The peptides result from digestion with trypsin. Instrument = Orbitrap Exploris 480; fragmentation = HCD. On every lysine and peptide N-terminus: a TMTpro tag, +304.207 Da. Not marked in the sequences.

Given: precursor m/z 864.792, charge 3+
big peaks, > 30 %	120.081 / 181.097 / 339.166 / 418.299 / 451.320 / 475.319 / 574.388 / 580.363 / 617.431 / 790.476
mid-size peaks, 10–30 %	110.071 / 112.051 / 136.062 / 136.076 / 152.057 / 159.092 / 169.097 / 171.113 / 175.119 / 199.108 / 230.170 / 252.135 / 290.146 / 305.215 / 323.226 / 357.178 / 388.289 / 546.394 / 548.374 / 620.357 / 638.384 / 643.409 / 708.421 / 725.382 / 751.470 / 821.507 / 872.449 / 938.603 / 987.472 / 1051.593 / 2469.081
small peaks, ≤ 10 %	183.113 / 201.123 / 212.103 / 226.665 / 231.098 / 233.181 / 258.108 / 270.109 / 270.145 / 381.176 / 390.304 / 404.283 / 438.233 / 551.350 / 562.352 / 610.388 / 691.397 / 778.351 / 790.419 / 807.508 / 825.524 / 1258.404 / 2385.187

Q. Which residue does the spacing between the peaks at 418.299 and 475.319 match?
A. Peak-to-peak difference 57.020; matches glycine (G), residue mass 57.021.

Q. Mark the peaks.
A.
120.081	immonium F
252.135	internal-PTA-H2O
270.145	internal-PTA
305.215	whole tag
357.178	internal-PTAS
390.304	a1
418.299	b1
451.320	y1
475.319	b2
546.394	a3
562.352	y2-H2O
574.388	b3
580.363	y2
691.397	y3-NH3
708.421	y3
725.382	b4
821.507	y4
872.449	b5
987.472	b6
1051.593	y6

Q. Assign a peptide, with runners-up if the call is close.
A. {"LGVC[Trioxidation]FDVPTASVTEIQEK": "90%"}

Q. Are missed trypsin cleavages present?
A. It has none.